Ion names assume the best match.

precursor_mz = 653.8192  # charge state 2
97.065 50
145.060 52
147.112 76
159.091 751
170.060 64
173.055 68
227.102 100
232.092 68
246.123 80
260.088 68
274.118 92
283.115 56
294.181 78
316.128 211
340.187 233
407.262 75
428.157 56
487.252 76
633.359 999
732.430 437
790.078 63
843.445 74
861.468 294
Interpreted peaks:
* 147.112 = y1
* 294.181 = y2
* 407.262 = y3
* 633.359 = y5
* 732.430 = y6
* 861.468 = y7
* 173.055 = b2
* 260.088 = b3
* 428.157 = b4-18
* 145.060 = a2
* 232.092 = a3
* 227.102 = int PE
* 246.123 = int SW-28
* 274.118 = int SW
* 316.128 = int WE
* 340.187 = int PEL
* 487.252 = int PELF
* 159.091 = imm(W)
Sequence: DGSWEVPELFK
Confidence: high, 99%
Mods: none
Mass error: -0.2 ppm
Explained intensity: 93%
Cleavages seen: 8 of 10
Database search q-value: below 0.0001
Organism: Chlamydomonas reinhardtii
Stretches of unproven order: D1-G2, P7-E8

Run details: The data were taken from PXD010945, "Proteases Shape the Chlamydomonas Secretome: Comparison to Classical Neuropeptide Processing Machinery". Sample from Chlamydomonas reinhardtii. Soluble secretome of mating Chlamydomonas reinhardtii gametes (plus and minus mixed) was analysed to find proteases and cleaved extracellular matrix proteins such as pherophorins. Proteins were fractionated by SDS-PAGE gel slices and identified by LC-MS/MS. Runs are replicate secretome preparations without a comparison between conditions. The sample: material: soluble secretome of mating gametes; extract: SDS-PAGE gel slice, tryptic digest. The digestion used trypsin. The data come from Orbitrap Fusion.